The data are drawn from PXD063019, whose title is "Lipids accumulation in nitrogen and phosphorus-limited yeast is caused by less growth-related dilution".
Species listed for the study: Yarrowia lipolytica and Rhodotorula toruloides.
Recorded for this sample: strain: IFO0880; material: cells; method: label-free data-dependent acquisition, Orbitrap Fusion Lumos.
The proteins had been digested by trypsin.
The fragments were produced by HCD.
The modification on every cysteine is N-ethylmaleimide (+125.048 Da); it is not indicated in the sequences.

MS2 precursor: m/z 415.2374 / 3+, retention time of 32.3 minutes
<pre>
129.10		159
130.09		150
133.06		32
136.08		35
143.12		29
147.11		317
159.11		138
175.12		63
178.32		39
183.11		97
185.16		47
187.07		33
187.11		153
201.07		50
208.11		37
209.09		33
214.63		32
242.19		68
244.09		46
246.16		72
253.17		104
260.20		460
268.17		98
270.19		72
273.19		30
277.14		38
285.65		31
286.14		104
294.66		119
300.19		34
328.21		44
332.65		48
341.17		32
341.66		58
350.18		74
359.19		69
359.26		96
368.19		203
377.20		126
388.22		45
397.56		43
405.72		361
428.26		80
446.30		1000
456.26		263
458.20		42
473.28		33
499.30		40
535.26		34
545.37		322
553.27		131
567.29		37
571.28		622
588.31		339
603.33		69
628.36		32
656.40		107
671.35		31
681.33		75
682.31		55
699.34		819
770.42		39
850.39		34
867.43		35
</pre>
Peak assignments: y1-H2O (129.10) | y1-NH3 (130.09) | y1 (147.11) | int. VS-CO (159.11) | int. GE (187.07) | int. VS (187.11) | y2-H2O (242.19) | int. DQ (244.09) | b2-NH3 (253.17) | y2 (260.20) | b2 (270.19) | y5++ (273.19) | b5-H2O++ (277.14) | b5++ (286.14) | int. SVI (300.19) | y6-H2O++ (328.21) | b6-H2O++ (341.17) | b6-NH3++ (341.66) | b6++ (350.18) | y3 (359.26) | a4 (428.26) | y4 (446.30) | b4 (456.26) | int. RGED (458.20) | y5 (545.37) | b5-H2O (553.27) | b5 (571.28) | y6-NH3 (656.40) | b6-H2O (681.33) | b6-NH3 (682.31) | b6 (699.34) | b8-H2O (867.43)
ID: LRGEDQVSVIK
Posterior probability: 0.99
PTMs: none
Monoisotopic mass: 1242.6932 Da
Mass error: -2.3 ppm
Cleavages seen: 8 of 10
Protein: BY PROTMAP: gi|647403126|emb|CDR49284.1| RHTO0S25e00430g1_1 [Rhodosporidium toruloides] (FGENESH: predicted gene_9.413, A0A0K3CPU4)
Observed mass: 1242.690 Da
Residues whose order the peaks leave open: L1-R2, G3-E4